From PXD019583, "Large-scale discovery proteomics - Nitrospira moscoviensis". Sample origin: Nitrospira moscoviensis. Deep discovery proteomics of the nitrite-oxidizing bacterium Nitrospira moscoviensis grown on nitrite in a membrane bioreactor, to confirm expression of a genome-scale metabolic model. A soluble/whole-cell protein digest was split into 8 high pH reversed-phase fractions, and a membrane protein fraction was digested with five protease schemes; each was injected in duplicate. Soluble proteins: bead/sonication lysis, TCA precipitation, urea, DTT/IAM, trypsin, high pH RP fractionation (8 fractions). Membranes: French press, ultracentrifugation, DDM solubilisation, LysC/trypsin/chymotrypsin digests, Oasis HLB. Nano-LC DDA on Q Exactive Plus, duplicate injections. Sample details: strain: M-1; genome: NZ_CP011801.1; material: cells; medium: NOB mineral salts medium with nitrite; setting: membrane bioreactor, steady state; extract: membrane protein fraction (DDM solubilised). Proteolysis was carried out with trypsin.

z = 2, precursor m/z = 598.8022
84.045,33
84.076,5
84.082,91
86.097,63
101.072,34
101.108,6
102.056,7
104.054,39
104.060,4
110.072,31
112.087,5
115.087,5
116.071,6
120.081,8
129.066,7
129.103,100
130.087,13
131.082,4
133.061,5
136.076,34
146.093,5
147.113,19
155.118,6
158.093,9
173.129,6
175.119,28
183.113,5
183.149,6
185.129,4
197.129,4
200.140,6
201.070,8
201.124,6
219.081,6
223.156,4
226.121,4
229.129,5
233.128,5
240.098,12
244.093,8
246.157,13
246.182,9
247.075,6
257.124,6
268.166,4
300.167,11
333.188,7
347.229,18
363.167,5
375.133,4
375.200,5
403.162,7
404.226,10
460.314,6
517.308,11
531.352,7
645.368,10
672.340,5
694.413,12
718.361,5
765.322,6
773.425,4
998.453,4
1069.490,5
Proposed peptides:
1) MDQQYAITVK (99%)
PTMs: none | Backbone bonds with an ion: 8 of 9 | From protein: Uncharacterized protein (NITMOv2_0386, A0A0K2G894) | Residues: 1-10 | Species: Nitrospira moscoviensis | Precursor neutral mass: 1195.590 Da
Assignments:
84.045,33 imm(Q-NH3)
84.076,5 none
84.082,91 imm(K-NH3)
86.097,63 imm(L/I)
101.072,34 imm(Q)
101.108,6 imm(K)
102.056,7 none
104.054,39 imm(M)
104.060,4 none
110.072,31 none
112.087,5 none
115.087,5 none
116.071,6 none
120.081,8 none
129.066,7 none
129.103,100 y1-H2O+
130.087,13 y1-NH3+
131.082,4 none
133.061,5 none
136.076,34 imm(Y)
146.093,5 none
147.113,19 y1+
155.118,6 none
158.093,9 none
173.129,6 none
175.119,28 none
183.113,5 none
183.149,6 none
185.129,4 none
197.129,4 none
200.140,6 none
201.070,8 none
201.124,6 none
219.081,6 a2+
223.156,4 none
226.121,4 none
229.129,5 none
233.128,5 none
240.098,12 none
244.093,8 none
246.157,13 none
246.182,9 y2+
247.075,6 b2+
257.124,6 none
268.166,4 none
300.167,11 none
333.188,7 none
347.229,18 y3+
363.167,5 int QYA
375.133,4 b3+
375.200,5 none
403.162,7 none
404.226,10 none
460.314,6 y4+
517.308,11 none
531.352,7 y5+
645.368,10 none
672.340,5 none
694.413,12 y6+
718.361,5 none
765.322,6 none
773.425,4 none
998.453,4 none
1069.490,5 none